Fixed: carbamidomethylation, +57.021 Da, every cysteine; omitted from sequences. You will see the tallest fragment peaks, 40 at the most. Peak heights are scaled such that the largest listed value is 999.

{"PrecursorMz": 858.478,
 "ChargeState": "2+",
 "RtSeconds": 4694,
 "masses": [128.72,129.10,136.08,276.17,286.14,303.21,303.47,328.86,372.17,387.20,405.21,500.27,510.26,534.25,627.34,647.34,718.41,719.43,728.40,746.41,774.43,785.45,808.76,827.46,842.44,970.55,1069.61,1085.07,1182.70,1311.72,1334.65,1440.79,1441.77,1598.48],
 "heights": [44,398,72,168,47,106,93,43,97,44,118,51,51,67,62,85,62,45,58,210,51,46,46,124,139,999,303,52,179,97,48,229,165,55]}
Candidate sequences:
* FKEEIVPVAWVDRK (99%)
Modifications: none; Formula: C81H126N20O21; Calculated mass: 1714.9406 Da; Intensity explained: 72%; Protein: acetyl-CoA C-acetyltransferase (BATR1942_10390, A0ABM5LYN8)
Explained peaks:
- y1-H2O, 129.10
- b2, 276.17
- y2, 303.21
- int. EEI, 372.17
- b3-H2O, 387.20
- b3, 405.21
- int. KEEI, 500.27
- b4, 534.25
- b5, 647.34
- a6, 718.41
- b6-H2O, 728.40
- b6, 746.41
- y6, 774.43
- y8, 970.55
- y9, 1069.61
- y10, 1182.70
- y12, 1440.79

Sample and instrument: The sample was sourced from Bacillus atrophaeus ATCC 9372. Sample details: strain: ATCC 9372; material: spores; extract: SDS-PAGE single band, trypsin digest. Digestion protease: trypsin. Spectrometer: Q Exactive HF.